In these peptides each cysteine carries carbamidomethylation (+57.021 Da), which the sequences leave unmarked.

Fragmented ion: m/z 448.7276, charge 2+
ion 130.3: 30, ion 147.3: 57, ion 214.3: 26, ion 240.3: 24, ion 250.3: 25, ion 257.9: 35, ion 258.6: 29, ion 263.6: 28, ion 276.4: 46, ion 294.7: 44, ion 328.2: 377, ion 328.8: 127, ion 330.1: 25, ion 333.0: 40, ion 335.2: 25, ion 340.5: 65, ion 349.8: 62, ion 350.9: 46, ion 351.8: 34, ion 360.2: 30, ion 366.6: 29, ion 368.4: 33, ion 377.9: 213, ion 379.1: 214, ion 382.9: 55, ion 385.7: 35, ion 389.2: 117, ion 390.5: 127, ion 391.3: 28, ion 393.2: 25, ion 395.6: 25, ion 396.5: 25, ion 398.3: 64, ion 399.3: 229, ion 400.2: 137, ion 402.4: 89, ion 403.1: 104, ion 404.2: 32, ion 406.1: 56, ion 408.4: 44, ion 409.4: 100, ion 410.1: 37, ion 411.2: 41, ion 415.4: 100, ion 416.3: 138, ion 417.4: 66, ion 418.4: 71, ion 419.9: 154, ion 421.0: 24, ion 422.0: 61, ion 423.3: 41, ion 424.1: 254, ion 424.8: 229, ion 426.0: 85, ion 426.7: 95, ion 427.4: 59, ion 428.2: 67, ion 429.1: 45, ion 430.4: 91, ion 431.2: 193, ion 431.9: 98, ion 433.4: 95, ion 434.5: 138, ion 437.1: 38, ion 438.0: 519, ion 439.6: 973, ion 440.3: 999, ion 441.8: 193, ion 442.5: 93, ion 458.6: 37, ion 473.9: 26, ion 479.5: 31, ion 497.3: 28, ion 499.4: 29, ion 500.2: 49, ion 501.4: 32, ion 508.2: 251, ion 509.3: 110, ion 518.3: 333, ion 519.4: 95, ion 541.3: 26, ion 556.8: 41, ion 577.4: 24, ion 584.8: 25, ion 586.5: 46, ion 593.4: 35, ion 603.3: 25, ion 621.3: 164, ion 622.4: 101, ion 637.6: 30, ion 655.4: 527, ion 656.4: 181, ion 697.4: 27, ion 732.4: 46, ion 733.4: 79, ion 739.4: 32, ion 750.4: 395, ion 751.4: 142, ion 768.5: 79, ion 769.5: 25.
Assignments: 439.6 = parent-18^2, 655.4 = y5, 750.4 = b6, 328.2 = y5^2, 518.3 = y4, 508.2 = b4, 379.1 = b3, 377.9 = y6^2, 656.4 = y5 iso1, 621.3 = b5, 751.4 = b6 iso1, 389.2 = y3, 509.3 = b4 iso1, 519.4 = y4 iso1, 732.4 = b6-18, 603.3 = b5-18
ID: [+27.9949]-NVHELEK
Estimated probability: 0.85
Mods: formylation on the N-terminus; Chemical formula: C38H61N11O14; Precursor error: +0.8 ppm; Explained intensity: 38%; Cleavages seen: 6 of 6; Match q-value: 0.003; Residues whose order the peaks leave open: none

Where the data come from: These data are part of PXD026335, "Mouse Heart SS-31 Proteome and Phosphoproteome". The origin of the sample is Mus musculus. Recorded for this sample: material: heart; extract: phosphopeptide enrichment (Fe-IMAC); method: LTQ Orbitrap Velos, CID ion trap MS/MS. Protease for the digest: trypsin. Acquired with CID fragmentation. Low-resolution MS/MS; allow 0.5 m/z on fragment masses.